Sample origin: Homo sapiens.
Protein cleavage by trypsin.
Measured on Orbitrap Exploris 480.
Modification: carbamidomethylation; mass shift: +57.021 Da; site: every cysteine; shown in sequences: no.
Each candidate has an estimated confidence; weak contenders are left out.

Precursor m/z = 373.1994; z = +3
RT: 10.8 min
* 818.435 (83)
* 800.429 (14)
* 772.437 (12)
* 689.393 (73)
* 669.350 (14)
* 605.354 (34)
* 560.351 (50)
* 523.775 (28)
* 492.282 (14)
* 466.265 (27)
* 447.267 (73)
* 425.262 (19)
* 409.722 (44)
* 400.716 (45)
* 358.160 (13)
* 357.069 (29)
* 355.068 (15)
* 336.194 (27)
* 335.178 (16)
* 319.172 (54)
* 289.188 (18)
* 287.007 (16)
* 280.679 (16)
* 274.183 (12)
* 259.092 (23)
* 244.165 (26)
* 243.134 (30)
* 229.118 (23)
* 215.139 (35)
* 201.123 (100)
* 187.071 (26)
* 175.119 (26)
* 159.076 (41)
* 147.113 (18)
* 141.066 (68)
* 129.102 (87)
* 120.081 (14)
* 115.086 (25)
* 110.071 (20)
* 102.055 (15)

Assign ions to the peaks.
internal-DI-CO (201.123), y7 (818.435), y6 (689.393), y4 (447.267), y3 (319.172), y5 (560.351), y7-H2O 2+ (400.716), y7 2+ (409.722), a2 (159.076), internal-IE-CO (215.139), internal-IE (243.134), y9 2+ (523.775), y8 2+ (466.265), y6-H2O 2+ (336.194), y1 (175.119), b2 (187.071), internal-DI (229.118), internal-EE (259.092), y5 2+ (280.679), imm. E (102.055), y7-H2O (800.429), internal-DIE (358.160)

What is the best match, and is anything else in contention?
{"ADIEEIKSGR": "high, 99%"}